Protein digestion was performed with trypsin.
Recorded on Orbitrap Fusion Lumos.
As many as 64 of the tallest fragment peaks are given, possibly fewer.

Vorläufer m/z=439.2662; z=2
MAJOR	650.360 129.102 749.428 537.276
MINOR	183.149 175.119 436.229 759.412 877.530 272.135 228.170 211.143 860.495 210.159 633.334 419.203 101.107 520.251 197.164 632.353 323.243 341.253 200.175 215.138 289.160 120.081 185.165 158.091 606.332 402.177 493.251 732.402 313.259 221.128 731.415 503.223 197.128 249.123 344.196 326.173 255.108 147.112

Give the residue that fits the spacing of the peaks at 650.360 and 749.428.
Difference 99.068, in line with valine (V) (residue mass 99.068).

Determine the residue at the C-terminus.
R = arginine.

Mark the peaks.
* 650.360 = y5
* 749.428 = y6
* 537.276 = y4
* 175.119 = y1
* 436.229 = y3
* 272.135 = y2-NH3
* 228.170 = b2
* 211.143 = b2-NH3
* 210.159 = b2-H2O
* 633.334 = y5-NH3
* 419.203 = y3-NH3
* 101.107 = a1
* 520.251 = y4-NH3
* 632.353 = y5-H2O
* 323.243 = b3-H2O
* 341.253 = b3
* 200.175 = a2
* 215.138 = int. IT
* 289.160 = y2
* 120.081 = imm. F
* 158.091 = y1-NH3
* 732.402 = y6-NH3
* 313.259 = a3
* 221.128 = int. TF-CO
* 731.415 = y6-H2O
* 197.128 = int. IT-H2O
* 249.123 = int. TF

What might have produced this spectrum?
KVITFNR (confidence 99%)

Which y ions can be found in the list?
y1, y2, y3, y4, y5 and y6.

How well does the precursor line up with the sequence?
Error -0.3 ppm vs. calculated m/z 439.2663.

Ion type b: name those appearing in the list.
b2 and b3.

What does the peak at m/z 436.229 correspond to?
It is y3 at m/z 436.229: the last 3 residues (FNR), charge 1+.